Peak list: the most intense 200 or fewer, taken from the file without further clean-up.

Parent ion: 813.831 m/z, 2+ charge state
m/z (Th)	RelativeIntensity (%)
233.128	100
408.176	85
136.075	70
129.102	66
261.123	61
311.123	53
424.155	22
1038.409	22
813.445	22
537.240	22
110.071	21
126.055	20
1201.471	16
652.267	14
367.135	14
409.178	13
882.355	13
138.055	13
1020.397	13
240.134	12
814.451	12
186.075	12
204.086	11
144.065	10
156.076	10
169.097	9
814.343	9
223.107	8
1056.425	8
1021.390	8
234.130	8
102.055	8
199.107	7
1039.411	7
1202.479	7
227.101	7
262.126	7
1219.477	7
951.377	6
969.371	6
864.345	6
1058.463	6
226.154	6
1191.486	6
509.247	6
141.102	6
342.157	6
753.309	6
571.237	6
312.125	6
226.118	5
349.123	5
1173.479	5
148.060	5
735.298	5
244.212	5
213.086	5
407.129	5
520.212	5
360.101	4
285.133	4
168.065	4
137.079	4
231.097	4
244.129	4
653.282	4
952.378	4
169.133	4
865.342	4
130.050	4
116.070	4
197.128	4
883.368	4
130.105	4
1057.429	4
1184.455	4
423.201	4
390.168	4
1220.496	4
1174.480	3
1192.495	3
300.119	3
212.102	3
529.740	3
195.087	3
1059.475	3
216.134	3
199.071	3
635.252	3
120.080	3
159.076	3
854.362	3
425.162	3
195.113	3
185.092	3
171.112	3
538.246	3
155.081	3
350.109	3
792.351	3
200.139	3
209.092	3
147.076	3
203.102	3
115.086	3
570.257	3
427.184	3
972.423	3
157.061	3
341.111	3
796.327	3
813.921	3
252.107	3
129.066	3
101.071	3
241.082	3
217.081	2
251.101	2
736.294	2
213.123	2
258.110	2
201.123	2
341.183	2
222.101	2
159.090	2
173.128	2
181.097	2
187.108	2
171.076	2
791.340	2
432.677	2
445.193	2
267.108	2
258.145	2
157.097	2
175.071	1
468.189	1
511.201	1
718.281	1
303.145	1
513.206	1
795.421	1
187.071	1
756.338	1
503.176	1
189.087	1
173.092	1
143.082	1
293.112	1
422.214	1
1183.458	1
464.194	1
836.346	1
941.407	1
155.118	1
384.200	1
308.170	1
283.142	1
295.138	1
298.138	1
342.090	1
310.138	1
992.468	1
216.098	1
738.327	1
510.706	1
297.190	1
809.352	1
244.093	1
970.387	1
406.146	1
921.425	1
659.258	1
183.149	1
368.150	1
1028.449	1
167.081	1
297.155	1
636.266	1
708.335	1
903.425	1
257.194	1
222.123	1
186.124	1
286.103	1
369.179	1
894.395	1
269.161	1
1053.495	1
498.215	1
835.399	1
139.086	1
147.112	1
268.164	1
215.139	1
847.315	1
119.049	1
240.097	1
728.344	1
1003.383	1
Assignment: DNHGIDTESSYPYE
Probability correct: 99%
Modifications: none | Elemental formula: C69H95N17O29 | Intensity explained: 59% | Observed mass: 1625.647 Da
What each peak is:
- y1, 148.060
- y2, 311.123
- y3, 408.176
- y4, 571.237
- b3, 367.135
- b4, 424.155
- b5, 537.240
- b6, 652.267
- b7, 753.309
- b8, 882.355
- b10, 1056.425
- b11, 1219.477
- y1-18, 130.050
- y2-18, 293.112
- y3-18, 390.168
- b3-18, 349.123
- b3-17, 350.109
- b4-18, 406.146
- b4-17, 407.129
- b5-17, 520.212
- b7-18, 735.298
- b7-18^2+, 368.150
- b8-18, 864.345
- b8-18^2+, 432.677
- b9-18, 951.377
- b10-18, 1038.409
- b11-18, 1201.471
- a5, 509.247
- a8, 854.362
- a11, 1191.486
- SS-28 internal, 147.076
- SS-18 internal, 157.061
- GI internal, 171.112
- SS internal, 175.071
- DT-28 internal, 189.087
- HG internal, 195.087
- DT-18 internal, 199.071
- TE-28 internal, 203.102
- TE-18 internal, 213.086
- DT internal, 217.081
- SY-28 internal, 223.107
- TE internal, 231.097
- YP-28 internal, 233.128
- SY internal, 251.101
- NH internal, 252.107
- YP internal, 261.123
- HGI internal, 308.170
- NHGI internal, 422.214
- Imm-E, 102.055
- Imm-H, 110.071
- Imm-Y, 136.075
- Imm-Y isotope, 137.079
- YP-28 internal isotope, 234.130
- YP internal isotope, 262.126
- y2 isotope, 312.125
- y3 isotope, 409.178
- b4 isotope, 425.162
- b5 isotope, 538.246
- b8-18 isotope, 865.342
- b9-18 isotope, 952.378
- b10-18 isotope, 1039.411
- b10 isotope, 1057.429
- a11 isotope, 1192.495
- b11-18 isotope, 1202.479

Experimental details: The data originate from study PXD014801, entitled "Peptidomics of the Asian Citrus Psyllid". The sample material stems from Diaphorina citri. Digestion enzyme: none used. Recorded on Orbitrap Fusion Lumos.